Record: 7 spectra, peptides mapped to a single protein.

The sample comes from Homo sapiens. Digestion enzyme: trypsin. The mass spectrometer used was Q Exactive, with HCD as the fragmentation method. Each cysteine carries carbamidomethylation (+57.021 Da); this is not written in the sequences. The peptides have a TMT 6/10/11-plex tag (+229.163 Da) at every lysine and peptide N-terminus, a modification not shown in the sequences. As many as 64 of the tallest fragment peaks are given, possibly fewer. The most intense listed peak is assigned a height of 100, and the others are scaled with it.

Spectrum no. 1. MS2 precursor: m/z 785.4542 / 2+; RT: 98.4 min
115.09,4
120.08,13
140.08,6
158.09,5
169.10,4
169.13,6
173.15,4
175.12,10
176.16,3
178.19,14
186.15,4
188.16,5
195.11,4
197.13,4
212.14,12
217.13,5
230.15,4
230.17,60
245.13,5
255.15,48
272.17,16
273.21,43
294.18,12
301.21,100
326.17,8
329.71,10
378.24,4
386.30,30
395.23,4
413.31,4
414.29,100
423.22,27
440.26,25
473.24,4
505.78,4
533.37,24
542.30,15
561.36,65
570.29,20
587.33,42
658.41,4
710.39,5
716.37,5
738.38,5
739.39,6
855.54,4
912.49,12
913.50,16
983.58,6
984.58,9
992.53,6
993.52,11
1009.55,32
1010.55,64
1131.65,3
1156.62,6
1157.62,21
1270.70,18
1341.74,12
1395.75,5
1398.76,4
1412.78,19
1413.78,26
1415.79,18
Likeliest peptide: ALFPPVEFPAPR - firm
Assigned peaks: 120.08 imm F | 158.09 y1-NH3 | 169.10 int. PA | 169.13 int. PV-CO | 175.12 y1 | 195.11 int. PP | 197.13 int. PV | 217.13 int. FP-CO | 230.17 whole tag | 245.13 int. FP | 255.15 y2-NH3 | 272.17 y2 | 273.21 a1 | 294.18 int. PPV | 301.21 b1 | 326.17 int. PVE | 386.30 a2 | 414.29 b2 | 423.22 int. PPVE | 440.26 y4 | 473.24 int. PVEF | 533.37 a3 | 561.36 b3 | 570.29 int. PPVEF | 587.33 y5 | 658.41 b4 | 716.37 y6 | 912.49 y8 | 983.58 b7 | 992.53 y9-NH3 | 1009.55 y9 | 1156.62 y10

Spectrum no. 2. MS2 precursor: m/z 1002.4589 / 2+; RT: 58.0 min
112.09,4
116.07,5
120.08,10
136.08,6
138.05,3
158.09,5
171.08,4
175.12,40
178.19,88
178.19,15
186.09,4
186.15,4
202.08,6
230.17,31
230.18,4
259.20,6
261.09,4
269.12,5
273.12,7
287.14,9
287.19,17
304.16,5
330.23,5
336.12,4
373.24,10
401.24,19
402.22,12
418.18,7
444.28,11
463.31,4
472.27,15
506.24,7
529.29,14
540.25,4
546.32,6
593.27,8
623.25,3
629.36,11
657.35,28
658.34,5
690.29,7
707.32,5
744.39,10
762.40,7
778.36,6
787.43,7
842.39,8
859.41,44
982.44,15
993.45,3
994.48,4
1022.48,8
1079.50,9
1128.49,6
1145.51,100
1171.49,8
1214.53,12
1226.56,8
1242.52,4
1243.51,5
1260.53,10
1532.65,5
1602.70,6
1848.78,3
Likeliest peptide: GNAGQSN(deam)YGFANSAMER - firm
Assigned peaks: 112.09 imm R-NH3 | 120.08 imm F | 136.08 imm Y | 158.09 y1-NH3 | 175.12 y1 | 186.09 int. NA | 202.08 int. NS | 230.17 whole tag | 259.20 a1 | 261.09 int. ME | 273.12 int. GQS | 287.14 y2-NH3 | 287.19 b1 | 304.16 y2 | 336.12 int. N(deam)YG | 373.24 a2 | 401.24 b2 | 418.18 y3-NH3 | 444.28 a3 | 472.27 b3 | 506.24 y4 | 529.29 b4 | 593.27 y5 | 629.36 a5 | 657.35 b5 | 690.29 y6-NH3 | 707.32 y6 | 744.39 b6 | 778.36 y7 | 842.39 b7-NH3 | 859.41 b7 | 982.44 y9 | 993.45 prec-H2O^2+ | 994.48 a8 | 1022.48 b8 | 1079.50 b9 | 1128.49 y10-NH3 | 1145.51 y10 | 1226.56 b10 | 1242.52 y11-H2O | 1243.51 y11-NH3 | 1260.53 y11 | 1532.65 y14

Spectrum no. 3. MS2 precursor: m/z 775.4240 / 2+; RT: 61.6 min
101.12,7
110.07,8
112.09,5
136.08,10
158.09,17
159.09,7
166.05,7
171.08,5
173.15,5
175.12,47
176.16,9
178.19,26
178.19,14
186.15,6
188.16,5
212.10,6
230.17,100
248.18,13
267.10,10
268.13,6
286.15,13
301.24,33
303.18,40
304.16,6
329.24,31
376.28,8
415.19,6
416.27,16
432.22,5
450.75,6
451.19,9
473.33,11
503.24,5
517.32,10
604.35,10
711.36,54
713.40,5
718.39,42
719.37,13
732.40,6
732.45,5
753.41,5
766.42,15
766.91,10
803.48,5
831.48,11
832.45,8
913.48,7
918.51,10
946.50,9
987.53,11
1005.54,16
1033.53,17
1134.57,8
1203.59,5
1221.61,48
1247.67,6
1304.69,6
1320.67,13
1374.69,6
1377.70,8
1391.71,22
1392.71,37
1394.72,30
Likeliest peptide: VSTSNISSLEGAR - firm
Assigned peaks: 112.09 imm R-NH3 | 158.09 y1-NH3 | 175.12 y1 | 230.17 whole tag | 286.15 y3-NH3 | 301.24 a1 | 303.18 y3 | 329.24 b1 | 415.19 y4-NH3 | 416.27 b2 | 432.22 y4 | 517.32 b3 | 604.35 b4 | 718.39 b5 | 719.37 y7 | 766.42 prec-H2O^2+ | 766.91 prec-NH3^2+ | 803.48 a6 | 831.48 b6 | 832.45 y8 | 918.51 b7 | 946.50 y9 | 987.53 b8-H2O | 1005.54 b8 | 1033.53 y10 | 1134.57 y11 | 1203.59 y12-H2O | 1221.61 y12 | 1247.67 b10 | 1304.69 b11

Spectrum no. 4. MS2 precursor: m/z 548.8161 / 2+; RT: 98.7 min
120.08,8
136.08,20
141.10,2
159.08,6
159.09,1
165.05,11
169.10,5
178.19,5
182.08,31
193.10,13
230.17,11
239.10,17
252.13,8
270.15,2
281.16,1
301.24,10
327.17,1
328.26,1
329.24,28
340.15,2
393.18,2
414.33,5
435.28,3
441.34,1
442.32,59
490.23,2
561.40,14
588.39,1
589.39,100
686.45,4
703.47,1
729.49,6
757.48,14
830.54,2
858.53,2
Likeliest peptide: VLFPATGY - firm
Assigned peaks: 120.08 imm F | 136.08 imm Y | 141.10 int. PA-CO | 159.08 int. TG | 169.10 int. PA | 182.08 y1 | 230.17 whole tag | 239.10 y2 | 252.13 int. PAT-H2O | 270.15 int. PAT | 301.24 a1 | 327.17 int. PATG | 329.24 b1 | 340.15 y3 | 393.18 y4-H2O | 414.33 a2 | 442.32 b2 | 490.23 y5-H2O | 561.40 a3 | 589.39 b3 | 686.45 b4 | 729.49 a5 | 757.48 b5 | 830.54 a6 | 858.53 b6

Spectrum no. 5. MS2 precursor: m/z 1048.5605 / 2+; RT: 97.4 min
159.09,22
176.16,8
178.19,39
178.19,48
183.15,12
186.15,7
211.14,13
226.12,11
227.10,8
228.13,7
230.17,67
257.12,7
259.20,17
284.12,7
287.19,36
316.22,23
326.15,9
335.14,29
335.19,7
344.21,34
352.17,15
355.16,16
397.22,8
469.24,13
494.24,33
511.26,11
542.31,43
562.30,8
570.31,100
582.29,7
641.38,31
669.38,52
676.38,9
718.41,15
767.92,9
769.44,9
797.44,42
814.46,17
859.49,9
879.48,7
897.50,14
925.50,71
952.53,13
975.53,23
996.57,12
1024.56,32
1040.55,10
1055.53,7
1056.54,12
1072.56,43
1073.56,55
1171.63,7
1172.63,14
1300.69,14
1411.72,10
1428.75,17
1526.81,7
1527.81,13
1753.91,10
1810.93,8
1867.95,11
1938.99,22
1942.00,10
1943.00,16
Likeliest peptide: GGPEVQQVPAGERPLWF - firm
Assigned peaks: 159.09 imm W | 183.15 int. PL-CO | 211.14 int. PL | 226.12 int. PAG | 227.10 int. PE | 228.13 int. VQ | 230.17 whole tag | 257.12 int. QQ | 259.20 a1 | 284.12 int. GPE | 287.19 b1 | 316.22 a2 | 344.21 b2 | 352.17 y2 | 355.16 int. PAGE | 397.22 int. PLW | 511.26 int. PAGER | 542.31 a4 | 562.30 y4 | 570.31 b4 | 582.29 int. PEVQQ | 641.38 a5 | 669.38 b5 | 718.41 y5 | 767.92 b13^2+ | 769.44 a6 | 797.44 b6 | 897.50 a7 | 925.50 b7 | 996.57 a8 | 1024.56 b8 | 1055.53 y9-NH3 | 1072.56 y9 | 1073.56 y9 M+1 | 1171.63 y10 | 1526.81 y13 | 1527.81 y13 M+1

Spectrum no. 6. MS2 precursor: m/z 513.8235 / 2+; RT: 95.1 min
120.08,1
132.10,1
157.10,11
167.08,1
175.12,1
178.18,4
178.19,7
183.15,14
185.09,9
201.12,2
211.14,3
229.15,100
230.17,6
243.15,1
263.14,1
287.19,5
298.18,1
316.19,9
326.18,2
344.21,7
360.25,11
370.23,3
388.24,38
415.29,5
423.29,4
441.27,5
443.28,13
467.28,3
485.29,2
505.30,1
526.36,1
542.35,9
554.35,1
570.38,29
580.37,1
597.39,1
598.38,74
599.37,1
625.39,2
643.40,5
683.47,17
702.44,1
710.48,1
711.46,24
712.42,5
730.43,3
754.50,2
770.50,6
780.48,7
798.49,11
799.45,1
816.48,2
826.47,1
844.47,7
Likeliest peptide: GTPLISPL - firm
Assigned peaks: 132.10 y1 | 157.10 int. SP-CO | 167.08 int. SP-H2O | 185.09 int. SP | 201.12 int. IS | 211.14 y2-H2O | 229.15 y2 | 230.17 whole tag | 287.19 b1 | 298.18 y3-H2O | 316.19 y3 | 360.25 a2 | 370.23 b2-H2O | 388.24 b2 | 467.28 b3-H2O | 485.29 b3 | 542.35 y5 | 570.38 a4 | 580.37 b4-H2O | 598.38 b4 | 683.47 a5 | 711.46 b5 | 770.50 a6 | 780.48 b6-H2O | 798.49 b6

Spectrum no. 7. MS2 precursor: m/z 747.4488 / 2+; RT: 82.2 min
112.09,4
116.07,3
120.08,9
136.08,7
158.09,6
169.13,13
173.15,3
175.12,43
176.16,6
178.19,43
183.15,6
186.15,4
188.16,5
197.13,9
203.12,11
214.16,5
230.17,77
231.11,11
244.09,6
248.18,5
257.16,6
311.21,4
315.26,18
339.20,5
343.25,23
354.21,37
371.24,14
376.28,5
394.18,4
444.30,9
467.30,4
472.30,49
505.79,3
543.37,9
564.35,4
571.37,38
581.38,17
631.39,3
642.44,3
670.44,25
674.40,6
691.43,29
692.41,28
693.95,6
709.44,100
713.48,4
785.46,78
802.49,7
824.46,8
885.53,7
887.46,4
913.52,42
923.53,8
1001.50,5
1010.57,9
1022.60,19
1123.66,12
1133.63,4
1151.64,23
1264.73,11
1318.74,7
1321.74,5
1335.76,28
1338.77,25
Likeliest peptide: LQ(deam)VVDQPLPVR - firm
Assigned peaks: 112.09 imm R-NH3 | 158.09 y1-NH3 | 169.13 int. PV-CO | 175.12 y1 | 197.13 int. PV | 230.17 whole tag | 244.09 int. DQ | 257.16 y2-NH3 | 315.26 a1 | 339.20 int. QPL | 343.25 b1 | 354.21 y3-NH3 | 371.24 y3 | 444.30 a2 | 467.30 y4-NH3 | 472.30 b2 | 543.37 a3 | 564.35 y5-NH3 | 571.37 b3 | 581.38 y5 | 642.44 a4 | 670.44 b4 | 692.41 y6-NH3 | 709.44 y6 | 785.46 b5 | 824.46 y7 | 885.53 a6 | 913.52 b6 | 923.53 y8 | 1010.57 b7 | 1022.60 y9 | 1123.66 b8 | 1133.63 y10-H2O | 1151.64 y10

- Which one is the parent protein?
  Fatty acid synthase (FASN, P49327).